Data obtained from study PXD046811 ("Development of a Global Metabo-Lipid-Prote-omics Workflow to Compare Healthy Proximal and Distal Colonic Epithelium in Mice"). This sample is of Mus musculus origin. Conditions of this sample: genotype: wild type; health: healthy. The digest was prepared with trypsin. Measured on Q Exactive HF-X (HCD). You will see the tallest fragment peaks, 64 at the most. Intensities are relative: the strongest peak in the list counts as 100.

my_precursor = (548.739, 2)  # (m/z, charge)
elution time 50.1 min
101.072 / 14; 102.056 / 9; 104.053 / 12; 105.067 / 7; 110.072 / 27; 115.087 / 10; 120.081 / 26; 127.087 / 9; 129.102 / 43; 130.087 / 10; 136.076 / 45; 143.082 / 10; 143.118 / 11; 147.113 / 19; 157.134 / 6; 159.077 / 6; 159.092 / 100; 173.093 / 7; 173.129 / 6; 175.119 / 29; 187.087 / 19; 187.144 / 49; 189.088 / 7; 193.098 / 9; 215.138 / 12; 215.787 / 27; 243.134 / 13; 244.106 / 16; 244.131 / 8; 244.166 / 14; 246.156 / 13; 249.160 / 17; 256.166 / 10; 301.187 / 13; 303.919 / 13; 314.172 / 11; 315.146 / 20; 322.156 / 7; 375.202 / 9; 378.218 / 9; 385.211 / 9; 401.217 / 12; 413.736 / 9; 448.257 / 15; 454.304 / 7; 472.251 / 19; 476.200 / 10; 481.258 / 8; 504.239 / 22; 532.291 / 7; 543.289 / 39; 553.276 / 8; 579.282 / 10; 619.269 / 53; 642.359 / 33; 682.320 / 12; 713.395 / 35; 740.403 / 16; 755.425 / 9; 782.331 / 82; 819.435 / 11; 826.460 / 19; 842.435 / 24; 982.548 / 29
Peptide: AGWYDEEAR 99%
Protein's organism: Mus musculus
Ion assignments: 101.072 = a2, 102.056 = E immonium, 136.076 = Y immonium, 159.092 = W immonium, 175.119 = y1, 246.156 = y2, 315.146 = b3, 375.202 = y3, 476.200 = y7-NH3^2+, 504.239 = y4, 619.269 = y5, 782.331 = y6